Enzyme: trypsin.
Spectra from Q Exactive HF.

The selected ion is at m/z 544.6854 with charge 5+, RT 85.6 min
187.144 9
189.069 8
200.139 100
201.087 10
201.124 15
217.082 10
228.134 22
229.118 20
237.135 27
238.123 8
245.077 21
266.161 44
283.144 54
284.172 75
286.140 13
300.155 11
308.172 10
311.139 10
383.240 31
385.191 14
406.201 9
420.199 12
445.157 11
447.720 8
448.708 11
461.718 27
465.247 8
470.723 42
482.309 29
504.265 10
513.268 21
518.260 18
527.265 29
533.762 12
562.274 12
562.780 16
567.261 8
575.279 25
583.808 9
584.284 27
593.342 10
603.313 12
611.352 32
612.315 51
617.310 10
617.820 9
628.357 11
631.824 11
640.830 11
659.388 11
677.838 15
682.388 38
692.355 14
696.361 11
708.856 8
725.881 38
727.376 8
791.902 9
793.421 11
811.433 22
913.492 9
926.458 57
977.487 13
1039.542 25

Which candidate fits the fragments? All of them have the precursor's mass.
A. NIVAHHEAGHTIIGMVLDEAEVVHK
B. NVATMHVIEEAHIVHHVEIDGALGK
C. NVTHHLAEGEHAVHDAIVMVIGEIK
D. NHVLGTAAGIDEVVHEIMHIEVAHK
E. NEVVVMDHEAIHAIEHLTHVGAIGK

A; NIVAHHEAGHTIIGMVLDEAEVVHK. Count of matched b and y ions: 14 for A, 1 for B, 0 for C, 1 for D and 0 for E.

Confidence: secure, 99%
What each peak is: [(189.069, "GM internal"), (200.139, "a(2)"), (201.087, "EA internal"), (201.124, "LD-28 internal"), (217.082, "DE-28 internal"), (228.134, "b(2)"), (229.118, "LD internal"), (237.135, "VH internal"), (245.077, "DE internal"), (266.161, "y(2)-18"), (284.172, "y(2)"), (300.155, "AEV internal"), (308.172, "VAH internal"), (383.240, "y(3)"), (445.157, "DEAE internal"), (465.247, "b(13)^3+"), (482.309, "y(4)"), (533.762, "b(10)^2+"), (575.279, "b(11)-18^2+"), (584.284, "b(11)^2+"), (593.342, "y(5)-18"), (611.352, "y(5)"), (631.824, "b(12)-18^2+"), (640.830, "b(12)^2+"), (682.388, "y(6)"), (725.881, "b(14)^2+"), (793.421, "y(7)-18"), (811.433, "y(7)"), (926.458, "y(8)"), (1039.542, "y(9)")]